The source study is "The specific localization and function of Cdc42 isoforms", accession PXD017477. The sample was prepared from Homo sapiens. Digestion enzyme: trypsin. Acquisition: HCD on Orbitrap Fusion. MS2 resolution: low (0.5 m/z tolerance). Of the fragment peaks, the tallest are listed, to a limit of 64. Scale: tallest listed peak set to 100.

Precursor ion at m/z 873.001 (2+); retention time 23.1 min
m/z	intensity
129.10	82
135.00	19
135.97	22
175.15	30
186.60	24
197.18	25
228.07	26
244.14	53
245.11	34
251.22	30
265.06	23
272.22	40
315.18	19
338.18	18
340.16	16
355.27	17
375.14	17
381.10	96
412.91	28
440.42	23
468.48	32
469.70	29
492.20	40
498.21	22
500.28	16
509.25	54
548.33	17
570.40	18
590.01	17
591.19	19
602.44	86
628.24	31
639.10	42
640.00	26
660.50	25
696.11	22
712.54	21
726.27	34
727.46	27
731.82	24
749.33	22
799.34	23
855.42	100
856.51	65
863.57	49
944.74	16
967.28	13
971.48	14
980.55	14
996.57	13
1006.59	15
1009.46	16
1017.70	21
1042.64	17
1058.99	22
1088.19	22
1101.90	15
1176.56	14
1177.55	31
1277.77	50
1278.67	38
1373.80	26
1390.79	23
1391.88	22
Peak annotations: y1-H2O = 129.10 | y2 = 244.14 | y11 = 1277.77 | y11 13C = 1278.67 | b4 = 468.48 | b12 = 1373.80 | y12 = 1390.79 | a4 = 440.42 | y12 13C = 1391.88 | y12^2+ = 696.11 | b3-NH3 = 338.18 | b3 = 355.27 | y4 = 500.28 | y10 = 1176.56
Proposed peptide: KLLITGTEQFNQKPK
Conf.: 99%
Close rivals: none close
Chemical formula: C79H133N21O23
Backbone bonds with an ion: 6 of 14
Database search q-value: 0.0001
Source protein: Golgi-specific brefeldin A-resistance guanine nucleotide exchange factor 1 (GBF1, Q92538)
Residues: 702-716
Taxon: Homo sapiens
Observed mass: 1743.987 Da
Order not fixed by the main ion series: K1-L3, G6-N11, P14-K15